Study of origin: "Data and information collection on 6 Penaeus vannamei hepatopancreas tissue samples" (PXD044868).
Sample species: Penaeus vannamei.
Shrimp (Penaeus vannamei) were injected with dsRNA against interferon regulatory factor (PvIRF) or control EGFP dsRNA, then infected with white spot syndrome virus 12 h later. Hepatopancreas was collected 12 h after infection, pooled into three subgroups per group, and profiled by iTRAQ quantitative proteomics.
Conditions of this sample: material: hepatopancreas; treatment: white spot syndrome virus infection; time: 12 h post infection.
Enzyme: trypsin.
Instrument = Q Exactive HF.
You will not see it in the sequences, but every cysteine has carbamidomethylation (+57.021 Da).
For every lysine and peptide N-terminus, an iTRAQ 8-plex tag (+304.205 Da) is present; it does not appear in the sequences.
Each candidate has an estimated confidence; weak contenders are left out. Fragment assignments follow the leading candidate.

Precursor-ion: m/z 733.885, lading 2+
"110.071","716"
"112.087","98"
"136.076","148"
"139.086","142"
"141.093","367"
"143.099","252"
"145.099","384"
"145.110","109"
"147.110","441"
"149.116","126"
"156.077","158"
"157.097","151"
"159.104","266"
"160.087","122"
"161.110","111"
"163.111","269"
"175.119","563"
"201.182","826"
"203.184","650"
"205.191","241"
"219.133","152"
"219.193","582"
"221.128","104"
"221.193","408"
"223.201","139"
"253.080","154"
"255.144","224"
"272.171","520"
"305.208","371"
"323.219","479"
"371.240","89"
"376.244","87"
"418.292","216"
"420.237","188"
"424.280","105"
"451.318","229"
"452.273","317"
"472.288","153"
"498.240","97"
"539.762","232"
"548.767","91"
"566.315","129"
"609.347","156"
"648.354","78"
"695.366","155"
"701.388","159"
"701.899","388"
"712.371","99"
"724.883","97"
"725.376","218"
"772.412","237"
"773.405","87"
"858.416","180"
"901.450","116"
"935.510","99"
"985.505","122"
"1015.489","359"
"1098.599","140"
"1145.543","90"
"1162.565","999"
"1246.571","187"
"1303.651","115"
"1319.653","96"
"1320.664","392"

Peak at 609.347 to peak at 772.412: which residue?
The two peaks differ by 163.065; this matches tyrosine (Y), residue mass 163.063.

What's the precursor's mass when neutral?
Taking the proton mass 1.00728 off the m/z and then multiplying by 2 gives 1465.755 Da.

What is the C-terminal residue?
Arginine (R)

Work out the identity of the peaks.
| m/z | ion |
|---|---|
| 175.119 | y1 |
| 272.171 | y2 |
| 371.240 | y3 |
| 472.288 | y4 |
| 609.347 | y5 |
| 772.412 | y6 |
| 901.450 | y7 |
| 1015.489 | y8 |
| 452.273 | b1 |
| 566.315 | b2 |
| 695.366 | b3 |
| 858.416 | b4 |
| 498.240 | b5^2 |
| 548.767 | b6^2 |
| 255.144 | y2-17 |
| 539.762 | b6-18^2 |
| 424.280 | a1 |
| 724.883 | prec-18^2 |
| 725.376 | prec-17^2 |
| 110.071 | imm(H) |
| 112.087 | imm(R-17) |
| 136.076 | imm(Y) |

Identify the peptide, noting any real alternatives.
FNEYHTVPR [secure, 99%]

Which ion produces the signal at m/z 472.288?
The signal at m/z 472.288 is annotated y4: the last 4 residues (TVPR), charge 1+.